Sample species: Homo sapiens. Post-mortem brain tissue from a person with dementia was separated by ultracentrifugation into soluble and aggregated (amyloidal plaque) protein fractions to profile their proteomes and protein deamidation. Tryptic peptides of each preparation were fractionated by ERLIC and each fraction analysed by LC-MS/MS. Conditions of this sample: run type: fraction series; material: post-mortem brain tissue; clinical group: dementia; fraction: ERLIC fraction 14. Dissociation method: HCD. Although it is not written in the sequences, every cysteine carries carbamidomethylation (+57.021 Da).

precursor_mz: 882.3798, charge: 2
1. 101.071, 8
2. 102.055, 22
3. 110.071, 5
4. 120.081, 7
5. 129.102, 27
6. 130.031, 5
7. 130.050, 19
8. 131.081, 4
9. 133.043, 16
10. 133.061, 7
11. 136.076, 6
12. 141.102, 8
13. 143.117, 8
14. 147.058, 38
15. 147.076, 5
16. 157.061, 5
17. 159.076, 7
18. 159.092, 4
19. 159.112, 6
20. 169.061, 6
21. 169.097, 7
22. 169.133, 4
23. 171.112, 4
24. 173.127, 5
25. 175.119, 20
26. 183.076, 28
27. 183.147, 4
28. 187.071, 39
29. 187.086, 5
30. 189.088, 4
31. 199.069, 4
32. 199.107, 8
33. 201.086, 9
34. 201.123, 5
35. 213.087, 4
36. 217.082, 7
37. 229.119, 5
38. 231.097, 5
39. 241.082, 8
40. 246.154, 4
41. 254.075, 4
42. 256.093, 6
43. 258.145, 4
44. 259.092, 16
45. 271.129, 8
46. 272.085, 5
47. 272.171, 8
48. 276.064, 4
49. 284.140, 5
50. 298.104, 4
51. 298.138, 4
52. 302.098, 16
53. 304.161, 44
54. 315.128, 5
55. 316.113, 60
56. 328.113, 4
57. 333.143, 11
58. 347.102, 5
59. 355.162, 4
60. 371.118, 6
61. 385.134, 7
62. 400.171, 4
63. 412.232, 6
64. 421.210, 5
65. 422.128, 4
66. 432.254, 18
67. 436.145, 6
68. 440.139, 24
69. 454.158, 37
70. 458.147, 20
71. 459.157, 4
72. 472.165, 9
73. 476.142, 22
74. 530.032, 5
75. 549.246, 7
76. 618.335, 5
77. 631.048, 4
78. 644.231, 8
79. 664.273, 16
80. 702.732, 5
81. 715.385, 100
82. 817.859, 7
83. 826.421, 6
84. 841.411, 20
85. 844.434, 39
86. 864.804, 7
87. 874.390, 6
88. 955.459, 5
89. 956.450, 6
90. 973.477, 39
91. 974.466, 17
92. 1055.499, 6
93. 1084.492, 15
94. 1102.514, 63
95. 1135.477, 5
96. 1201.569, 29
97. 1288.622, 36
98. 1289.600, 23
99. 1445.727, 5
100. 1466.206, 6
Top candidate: [+42.0106]-SADCSVEEEPWKRE
Certainty: 99%
Other possibilities: nothing close
Modifications: acetylation on the N-terminus
Molecular formula: C73H110N20O29S
Calculated mass: 1762.7468 Da
Error: -1.0 ppm
Matched intensity: 56%
Species: Homo sapiens
Residues the ladder does not order: R13-E14
Fragment ions:
ion	m/z
y2	304.161
y3	432.254
y4	618.335
y5	715.385
y6	844.434
y7	973.477
y8	1102.514
y9	1201.569
y10	1288.622
y13++	817.859
b1	130.050
b2	201.086
b3	316.113
b4	476.142
y6-H2O	826.421
y7-H2O	955.459
y7-NH3	956.450
y8-H2O	1084.492
b2-H2O	183.076
b3-H2O	298.104
b6-H2O	644.231
a1	102.055
int(AD-CO)	159.076
int(AD)	187.071
int(VE-CO)	201.123
int(VE)	229.119
int(EE-CO)	231.097
int(EE-H2O)	241.082
int(EE)	259.092
int(DC)	276.064
int(PW)	284.140
int(ADC)	347.102
int(PWK)	412.232
Imm-C(cam)	133.043
Imm-W	159.092